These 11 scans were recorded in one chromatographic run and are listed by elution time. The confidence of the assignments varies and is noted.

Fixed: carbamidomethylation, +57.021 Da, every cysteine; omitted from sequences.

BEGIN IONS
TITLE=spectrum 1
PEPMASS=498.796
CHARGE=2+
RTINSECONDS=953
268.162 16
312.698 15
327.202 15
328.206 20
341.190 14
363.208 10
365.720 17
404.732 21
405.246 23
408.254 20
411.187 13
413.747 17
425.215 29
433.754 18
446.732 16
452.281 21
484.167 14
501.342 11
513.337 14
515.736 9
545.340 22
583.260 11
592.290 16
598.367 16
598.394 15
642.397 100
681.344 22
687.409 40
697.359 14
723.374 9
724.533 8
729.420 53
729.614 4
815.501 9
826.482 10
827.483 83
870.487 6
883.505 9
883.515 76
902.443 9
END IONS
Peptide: LGPSPLEKR (firm, 99%)
Fragment ions:
268.162  b3
312.698  y5-H2O++
404.732  y7-H2O++
413.747  y7++
545.340  y4
642.397  y5
729.420  y6
826.482  y7
883.505  y8

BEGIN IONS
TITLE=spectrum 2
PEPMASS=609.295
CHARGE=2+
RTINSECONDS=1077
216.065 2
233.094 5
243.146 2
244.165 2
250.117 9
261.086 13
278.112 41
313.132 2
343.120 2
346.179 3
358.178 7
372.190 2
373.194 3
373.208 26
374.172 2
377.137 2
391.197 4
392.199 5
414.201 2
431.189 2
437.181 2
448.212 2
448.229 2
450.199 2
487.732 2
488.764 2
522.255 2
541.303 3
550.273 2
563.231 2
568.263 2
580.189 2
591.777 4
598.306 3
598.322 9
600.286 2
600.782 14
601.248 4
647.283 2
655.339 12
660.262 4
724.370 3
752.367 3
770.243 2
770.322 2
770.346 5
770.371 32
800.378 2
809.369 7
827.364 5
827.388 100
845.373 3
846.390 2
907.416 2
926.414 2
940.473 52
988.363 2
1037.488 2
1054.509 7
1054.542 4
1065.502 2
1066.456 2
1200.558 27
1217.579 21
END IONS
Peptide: IENIQGGDDTR (fair, 65%)
Fragment ions:
374.172  y3-NH3
391.197  y3
598.322  b5
600.286  parent-H2O++
600.782  parent-NH3++
655.339  b6
809.369  b8-H2O
827.388  b8
1217.579  parent

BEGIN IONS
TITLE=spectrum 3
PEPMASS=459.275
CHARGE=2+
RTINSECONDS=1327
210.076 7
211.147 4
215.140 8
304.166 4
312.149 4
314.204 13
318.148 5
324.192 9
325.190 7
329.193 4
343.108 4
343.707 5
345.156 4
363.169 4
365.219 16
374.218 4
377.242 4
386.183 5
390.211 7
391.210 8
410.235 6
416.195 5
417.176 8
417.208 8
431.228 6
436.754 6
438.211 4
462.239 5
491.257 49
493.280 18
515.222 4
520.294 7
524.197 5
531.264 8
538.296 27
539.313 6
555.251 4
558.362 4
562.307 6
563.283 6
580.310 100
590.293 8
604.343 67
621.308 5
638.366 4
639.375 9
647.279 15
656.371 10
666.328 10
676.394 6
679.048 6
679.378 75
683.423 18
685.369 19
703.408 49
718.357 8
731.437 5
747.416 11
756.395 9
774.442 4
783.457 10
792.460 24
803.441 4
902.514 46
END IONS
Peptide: TLVLTGASR (firm, 99%)
Fragment ions:
215.140  b2
314.204  b3
390.211  y4
491.257  y5
604.343  y6
703.408  y7

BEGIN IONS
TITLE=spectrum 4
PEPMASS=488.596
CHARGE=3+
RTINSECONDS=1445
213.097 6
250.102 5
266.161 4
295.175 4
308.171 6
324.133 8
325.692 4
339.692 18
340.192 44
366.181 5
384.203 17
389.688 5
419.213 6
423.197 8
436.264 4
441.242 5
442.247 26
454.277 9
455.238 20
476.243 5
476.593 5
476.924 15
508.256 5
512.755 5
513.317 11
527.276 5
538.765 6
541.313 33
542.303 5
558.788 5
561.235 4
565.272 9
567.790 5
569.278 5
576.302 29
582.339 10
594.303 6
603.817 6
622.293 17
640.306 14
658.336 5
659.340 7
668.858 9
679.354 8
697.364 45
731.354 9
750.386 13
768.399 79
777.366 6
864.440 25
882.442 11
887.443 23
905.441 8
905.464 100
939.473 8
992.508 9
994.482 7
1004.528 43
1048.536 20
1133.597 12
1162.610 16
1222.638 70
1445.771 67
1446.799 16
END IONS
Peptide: QLAFVHADQIGHK (firm, 99%)
Fragment ions:
266.161  y2-H2O
295.175  b3-H2O
308.171  internal VHA
324.133  internal HAD
339.692  b6-H2O++
384.203  internal FVH
423.197  internal VHAD
436.264  y4-H2O
442.247  b4-H2O
454.277  y4
455.238  internal AFVH
541.313  b5-H2O
542.303  b5-NH3
567.790  y10-NH3++
576.302  y10++
582.339  y5
659.340  b12++
679.354  b6-NH3
697.364  y6
768.399  y7
864.440  b8-H2O
882.442  b8
887.443  y8-H2O
905.464  y8
1004.528  y9
1133.597  y10-H2O
1162.610  b11-H2O
1222.638  y11

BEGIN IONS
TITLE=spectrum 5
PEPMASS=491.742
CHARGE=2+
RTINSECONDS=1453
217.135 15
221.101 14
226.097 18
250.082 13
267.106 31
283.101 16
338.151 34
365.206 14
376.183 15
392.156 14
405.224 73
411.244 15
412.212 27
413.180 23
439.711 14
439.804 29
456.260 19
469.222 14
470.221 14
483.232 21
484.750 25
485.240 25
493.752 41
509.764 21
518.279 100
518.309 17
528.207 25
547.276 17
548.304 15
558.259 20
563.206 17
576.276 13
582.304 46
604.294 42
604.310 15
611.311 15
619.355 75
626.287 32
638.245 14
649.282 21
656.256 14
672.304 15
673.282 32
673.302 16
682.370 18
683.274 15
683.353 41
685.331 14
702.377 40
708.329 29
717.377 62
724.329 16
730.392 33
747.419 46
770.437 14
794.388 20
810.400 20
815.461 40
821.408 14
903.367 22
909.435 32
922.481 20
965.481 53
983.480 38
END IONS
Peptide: GNQTLFM[Oxidation]R (good, 90%)
Fragment ions:
283.101  b3-NH3
405.224  y3-CH4SO
469.222  y3
483.232  parent-NH3++
518.309  y4-CH4SO
582.304  y4
619.355  y5-CH4SO
683.353  y5
747.419  y6-CH4SO
794.388  y6-NH3

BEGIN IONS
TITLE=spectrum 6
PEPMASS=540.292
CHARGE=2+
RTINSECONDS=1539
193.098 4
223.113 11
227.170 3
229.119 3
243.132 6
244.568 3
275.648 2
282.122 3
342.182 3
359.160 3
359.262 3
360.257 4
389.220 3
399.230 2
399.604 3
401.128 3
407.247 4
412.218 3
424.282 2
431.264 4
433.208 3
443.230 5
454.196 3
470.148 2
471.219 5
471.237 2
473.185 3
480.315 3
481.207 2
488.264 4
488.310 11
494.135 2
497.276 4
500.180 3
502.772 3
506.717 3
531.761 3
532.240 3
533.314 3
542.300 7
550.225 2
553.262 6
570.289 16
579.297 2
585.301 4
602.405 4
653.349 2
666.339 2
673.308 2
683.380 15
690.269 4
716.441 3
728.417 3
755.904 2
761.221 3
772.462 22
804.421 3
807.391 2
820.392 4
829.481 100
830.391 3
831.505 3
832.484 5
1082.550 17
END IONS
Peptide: SYGGNIEVIK (firm, 99%)
Fragment ions:
223.113  a2
342.182  internal GGNI
359.262  y3
488.264  y9-NH3++
488.310  y4
772.462  y7
820.392  b8
829.481  y8

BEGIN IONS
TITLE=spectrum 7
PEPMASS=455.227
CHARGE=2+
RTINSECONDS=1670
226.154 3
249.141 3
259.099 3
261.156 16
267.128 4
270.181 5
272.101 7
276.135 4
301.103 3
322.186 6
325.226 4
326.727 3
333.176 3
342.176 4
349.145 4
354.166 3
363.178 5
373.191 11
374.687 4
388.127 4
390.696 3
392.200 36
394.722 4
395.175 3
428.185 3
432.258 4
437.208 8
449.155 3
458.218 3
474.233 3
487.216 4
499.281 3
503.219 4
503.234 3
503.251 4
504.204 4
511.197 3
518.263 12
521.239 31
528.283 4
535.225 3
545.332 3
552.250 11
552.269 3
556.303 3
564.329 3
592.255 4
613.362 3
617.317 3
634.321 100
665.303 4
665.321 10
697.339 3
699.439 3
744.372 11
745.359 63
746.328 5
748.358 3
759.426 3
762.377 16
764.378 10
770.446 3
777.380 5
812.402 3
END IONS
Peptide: FQLEMGGK (firm, 99%)
Fragment ions:
261.156  y3
276.135  b2
392.200  y4
503.234  y5-H2O
504.204  y5-NH3
518.263  b4
521.239  y5
634.321  y6
744.372  y7-H2O
745.359  y7-NH3
746.328  b7-NH3
762.377  y7

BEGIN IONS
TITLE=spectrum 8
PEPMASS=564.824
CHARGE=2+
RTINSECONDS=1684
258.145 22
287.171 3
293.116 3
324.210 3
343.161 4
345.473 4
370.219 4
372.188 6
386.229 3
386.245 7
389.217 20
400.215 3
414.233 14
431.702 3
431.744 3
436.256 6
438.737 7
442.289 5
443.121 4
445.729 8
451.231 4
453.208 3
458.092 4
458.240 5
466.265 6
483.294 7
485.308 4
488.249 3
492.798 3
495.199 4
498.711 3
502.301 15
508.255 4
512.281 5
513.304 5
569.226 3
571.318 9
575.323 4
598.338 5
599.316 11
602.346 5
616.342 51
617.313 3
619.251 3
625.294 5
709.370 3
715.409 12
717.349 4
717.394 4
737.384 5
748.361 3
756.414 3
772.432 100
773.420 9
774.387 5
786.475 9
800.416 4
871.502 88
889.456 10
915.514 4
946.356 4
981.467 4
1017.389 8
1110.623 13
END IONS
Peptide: SGIVGVNIGANK (firm, 99%)
Fragment ions:
258.145  b3
372.188  y4-NH3
389.217  y4
414.233  b5
436.256  y9++
485.308  a6
492.798  y10++
502.301  y5
513.304  b6
599.316  y6-NH3
616.342  y6
715.409  y7
772.432  y8
871.502  y9

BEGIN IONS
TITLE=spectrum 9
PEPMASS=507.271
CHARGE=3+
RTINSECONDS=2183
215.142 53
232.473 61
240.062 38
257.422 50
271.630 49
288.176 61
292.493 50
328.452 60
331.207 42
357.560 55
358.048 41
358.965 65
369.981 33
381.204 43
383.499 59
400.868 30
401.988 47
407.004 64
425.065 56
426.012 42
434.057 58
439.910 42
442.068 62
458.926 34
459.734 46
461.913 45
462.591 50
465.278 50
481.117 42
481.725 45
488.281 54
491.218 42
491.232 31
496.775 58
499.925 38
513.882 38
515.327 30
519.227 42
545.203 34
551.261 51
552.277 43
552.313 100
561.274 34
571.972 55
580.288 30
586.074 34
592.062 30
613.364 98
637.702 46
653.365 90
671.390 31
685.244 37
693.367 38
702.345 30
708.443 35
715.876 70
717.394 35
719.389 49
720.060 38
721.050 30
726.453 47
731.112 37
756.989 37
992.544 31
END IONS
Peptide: DVAELEHLPGAAGIK (good, 90%)
Fragment ions:
496.775  y10++
613.364  y7
653.365  y13++
726.453  y8
992.544  y10

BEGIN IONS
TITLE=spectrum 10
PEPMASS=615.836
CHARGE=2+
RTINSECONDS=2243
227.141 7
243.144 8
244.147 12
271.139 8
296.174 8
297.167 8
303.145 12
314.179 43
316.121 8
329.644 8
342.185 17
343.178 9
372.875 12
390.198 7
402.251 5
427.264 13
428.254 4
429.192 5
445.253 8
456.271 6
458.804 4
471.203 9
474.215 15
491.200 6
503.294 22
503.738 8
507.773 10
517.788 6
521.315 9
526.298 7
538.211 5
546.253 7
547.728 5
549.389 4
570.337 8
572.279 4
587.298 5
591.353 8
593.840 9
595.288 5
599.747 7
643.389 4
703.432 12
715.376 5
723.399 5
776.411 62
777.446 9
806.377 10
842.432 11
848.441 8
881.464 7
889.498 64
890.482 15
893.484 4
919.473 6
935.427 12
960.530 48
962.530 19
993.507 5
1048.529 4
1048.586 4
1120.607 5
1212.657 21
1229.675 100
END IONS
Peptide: GGGVALCLTNLR (good, 90%)
Fragment ions:
243.144  a4
271.139  b4
402.251  y3
445.253  y7++
503.294  y4
776.411  y6
889.498  y7
960.530  y8

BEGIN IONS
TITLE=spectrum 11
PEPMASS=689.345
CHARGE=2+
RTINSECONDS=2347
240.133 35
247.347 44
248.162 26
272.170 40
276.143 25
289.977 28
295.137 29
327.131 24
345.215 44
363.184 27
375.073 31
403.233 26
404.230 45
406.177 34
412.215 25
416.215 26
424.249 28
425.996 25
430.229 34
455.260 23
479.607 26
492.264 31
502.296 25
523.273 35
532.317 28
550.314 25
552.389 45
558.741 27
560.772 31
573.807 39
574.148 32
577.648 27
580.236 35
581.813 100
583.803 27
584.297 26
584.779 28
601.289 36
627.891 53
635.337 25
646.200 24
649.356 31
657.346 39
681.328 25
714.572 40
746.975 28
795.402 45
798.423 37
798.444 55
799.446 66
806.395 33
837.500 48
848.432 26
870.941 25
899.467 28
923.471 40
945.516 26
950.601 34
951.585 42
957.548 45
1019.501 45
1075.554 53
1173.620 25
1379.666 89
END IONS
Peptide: M[Oxidation]GVEFPQAVIDR (good, 90%)
Fragment ions:
240.133  b3-CH4SO
276.143  a3
403.233  y3
502.296  y4
580.236  b5
657.346  parent-CH4SO++
798.444  y7
945.516  y8
1173.620  y10

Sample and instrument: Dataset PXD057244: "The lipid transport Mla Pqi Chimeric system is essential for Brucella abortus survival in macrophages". organism=Brucella abortus. The proteins had been digested by trypsin. These spectra were measured on timsTOF Pro.